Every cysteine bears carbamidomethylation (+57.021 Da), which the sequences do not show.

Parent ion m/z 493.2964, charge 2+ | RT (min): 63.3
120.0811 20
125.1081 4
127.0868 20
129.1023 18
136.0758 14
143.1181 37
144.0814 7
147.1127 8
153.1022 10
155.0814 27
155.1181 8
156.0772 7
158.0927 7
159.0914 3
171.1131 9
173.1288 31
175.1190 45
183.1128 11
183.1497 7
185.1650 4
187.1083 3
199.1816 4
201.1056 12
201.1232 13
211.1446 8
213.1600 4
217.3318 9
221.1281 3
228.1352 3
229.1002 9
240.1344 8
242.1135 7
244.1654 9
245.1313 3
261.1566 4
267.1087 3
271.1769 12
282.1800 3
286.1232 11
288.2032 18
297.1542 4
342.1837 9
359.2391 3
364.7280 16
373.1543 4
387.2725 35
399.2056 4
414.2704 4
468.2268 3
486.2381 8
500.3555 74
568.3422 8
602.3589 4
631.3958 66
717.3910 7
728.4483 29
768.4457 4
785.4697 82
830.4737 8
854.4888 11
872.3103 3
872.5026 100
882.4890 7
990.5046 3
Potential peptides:
1. LSGPMLVLR | very high, 99%
Chemical formula: C44H80N12O11S; Theoretical neutral mass: 984.5790 Da; Share of listed intensity explained: 73%; Backbone bonds with an ion: 8 of 8; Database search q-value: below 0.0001; Protein: Amine oxidase (Aoc1l3, Q6WIZ7); Protein positions: 549-557; Species: Mus musculus
Peak assignments:
120.0811 20 ?
125.1081 4 ?
127.0868 20 int GP-28
129.1023 18 ?
136.0758 14 ?
143.1181 37 ?
144.0814 7 ?
147.1127 8 ?
153.1022 10 ?
155.0814 27 int GP
155.1181 8 ?
156.0772 7 ?
158.0927 7 y1-17
159.0914 3 ?
171.1131 9 ?
173.1288 31 a2
175.1190 45 y1
183.1128 11 b2-18
183.1497 7 ?
185.1650 4 int LV-28
187.1083 3 ?
199.1816 4 ?
201.1056 12 int PM-28
201.1232 13 b2
211.1446 8 ?
213.1600 4 int LV
217.3318 9 ?
221.1281 3 ?
228.1352 3 ?
229.1002 9 int PM
240.1344 8 b3-18
242.1135 7 int SGP
244.1654 9 ?
245.1313 3 int ML
261.1566 4 ?
267.1087 3 ?
271.1769 12 y2-17
282.1800 3 ?
286.1232 11 int GPM
288.2032 18 y2
297.1542 4 ?
342.1837 9 int PML
359.2391 3 ?
364.7280 16 y6^2+
373.1543 4 int SGPM
387.2725 35 y3
399.2056 4 int GPML
414.2704 4 ?
468.2268 3 b5-18
486.2381 8 b5
500.3555 74 y4
568.3422 8 ?
602.3589 4 ?
631.3958 66 y5
717.3910 7 ?
728.4483 29 y6
768.4457 4 y7-17
785.4697 82 y7
830.4737 8 ?
854.4888 11 y8-18
872.3103 3 ?
872.5026 100 y8
882.4890 7 ?
990.5046 3 ?

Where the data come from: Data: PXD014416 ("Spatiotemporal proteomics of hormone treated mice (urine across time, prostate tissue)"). Species: Mus musculus. Sample details: material: prostate; treatment: untreated; time: 8 weeks. The peptides come from proteins digested with trypsin. Fragmentation was carried out by HCD, with Q Exactive as the instrument.